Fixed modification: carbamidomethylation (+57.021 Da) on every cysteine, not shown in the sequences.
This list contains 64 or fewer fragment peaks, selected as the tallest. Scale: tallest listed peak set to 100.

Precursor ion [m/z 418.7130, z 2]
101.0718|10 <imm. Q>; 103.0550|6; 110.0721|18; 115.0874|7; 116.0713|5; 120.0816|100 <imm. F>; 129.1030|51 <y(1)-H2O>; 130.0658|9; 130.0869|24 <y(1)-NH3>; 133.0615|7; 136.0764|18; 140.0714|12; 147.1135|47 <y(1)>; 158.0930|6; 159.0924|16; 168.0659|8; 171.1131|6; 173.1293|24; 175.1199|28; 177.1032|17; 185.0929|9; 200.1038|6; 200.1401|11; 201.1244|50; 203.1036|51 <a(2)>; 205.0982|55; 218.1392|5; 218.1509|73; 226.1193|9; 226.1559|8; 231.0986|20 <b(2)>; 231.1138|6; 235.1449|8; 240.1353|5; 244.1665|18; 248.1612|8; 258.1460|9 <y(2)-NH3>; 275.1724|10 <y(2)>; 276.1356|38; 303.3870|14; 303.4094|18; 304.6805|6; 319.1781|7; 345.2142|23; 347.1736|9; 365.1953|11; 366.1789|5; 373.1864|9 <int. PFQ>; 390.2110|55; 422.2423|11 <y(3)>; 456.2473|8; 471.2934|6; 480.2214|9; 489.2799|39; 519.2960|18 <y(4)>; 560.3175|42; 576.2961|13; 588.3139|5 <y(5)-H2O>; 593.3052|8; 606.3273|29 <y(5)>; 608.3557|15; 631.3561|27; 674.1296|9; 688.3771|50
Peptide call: TESPFQK
Confidence: near certain
Modified residues: none; Chemical formula: C37H57N9O13; Calculated mass: 835.4076 Da; Precursor mass error: +4.6 ppm; Bonds covered: 5 of 6; Protein: GH10876p (DNaseII, Q7JYM9); Residues: 217-223; Organism: Drosophila melanogaster; Stretches of unproven order: T1-E2
Probably mixed in: FGAAVGASR (2+), giving y(1) 175.1199; b(2) 205.0982; b(3) 276.1356; b(4) 347.1736; y(4) 390.2110; y(5) 489.2799; y(6) 560.3175; y(7) 631.3561; y(8) 688.3771

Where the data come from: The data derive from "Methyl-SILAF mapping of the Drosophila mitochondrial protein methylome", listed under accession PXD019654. The material is from Drosophila melanogaster. Enzymatic digestion was performed using trypsin. The fragments were produced by HCD.